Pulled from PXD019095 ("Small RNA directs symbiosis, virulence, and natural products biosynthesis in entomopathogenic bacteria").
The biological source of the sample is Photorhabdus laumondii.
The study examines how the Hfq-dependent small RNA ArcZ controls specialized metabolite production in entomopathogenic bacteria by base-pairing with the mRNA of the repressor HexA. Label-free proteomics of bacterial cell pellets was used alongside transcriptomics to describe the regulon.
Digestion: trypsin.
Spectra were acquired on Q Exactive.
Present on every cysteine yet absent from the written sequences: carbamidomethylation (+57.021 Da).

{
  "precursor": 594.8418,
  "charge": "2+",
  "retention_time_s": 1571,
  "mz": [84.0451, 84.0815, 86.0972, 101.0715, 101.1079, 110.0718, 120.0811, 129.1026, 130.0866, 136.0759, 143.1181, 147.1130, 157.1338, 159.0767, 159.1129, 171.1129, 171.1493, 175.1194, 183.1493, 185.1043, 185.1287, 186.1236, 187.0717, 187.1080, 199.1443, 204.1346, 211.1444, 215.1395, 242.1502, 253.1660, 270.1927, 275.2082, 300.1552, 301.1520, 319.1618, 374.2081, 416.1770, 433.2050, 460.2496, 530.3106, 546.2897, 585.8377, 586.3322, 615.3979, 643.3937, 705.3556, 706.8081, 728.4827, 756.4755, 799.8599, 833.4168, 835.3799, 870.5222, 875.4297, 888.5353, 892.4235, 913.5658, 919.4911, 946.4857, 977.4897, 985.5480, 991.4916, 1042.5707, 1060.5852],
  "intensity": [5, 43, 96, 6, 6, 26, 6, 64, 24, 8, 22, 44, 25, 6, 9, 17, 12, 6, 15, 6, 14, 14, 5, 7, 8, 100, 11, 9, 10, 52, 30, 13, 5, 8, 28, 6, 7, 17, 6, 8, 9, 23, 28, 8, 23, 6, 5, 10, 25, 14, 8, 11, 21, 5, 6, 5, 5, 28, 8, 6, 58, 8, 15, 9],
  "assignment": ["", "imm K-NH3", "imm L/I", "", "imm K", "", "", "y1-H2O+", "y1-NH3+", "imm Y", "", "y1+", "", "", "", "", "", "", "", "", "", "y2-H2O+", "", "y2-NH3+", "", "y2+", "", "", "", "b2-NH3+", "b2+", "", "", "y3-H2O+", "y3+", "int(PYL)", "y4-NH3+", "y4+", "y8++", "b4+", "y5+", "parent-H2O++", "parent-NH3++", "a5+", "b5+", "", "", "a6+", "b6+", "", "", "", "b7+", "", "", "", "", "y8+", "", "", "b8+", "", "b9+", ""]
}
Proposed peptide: IRPYLLNDGK (99%)
Modifications: none | Elemental formula: C54H89N15O15 | Calculated mass: 1187.6663 Da | Precursor mass error: +2.3 ppm | From protein: Succinate dehydrogenase iron-sulfur subunit (sdhB, A0A6L9JN43) | Location: 117-126 | Protein's organism: Photorhabdus laumondii | Observed mass: 1187.669 Da | Residues the ladder does not order: I1-R2, P3-Y4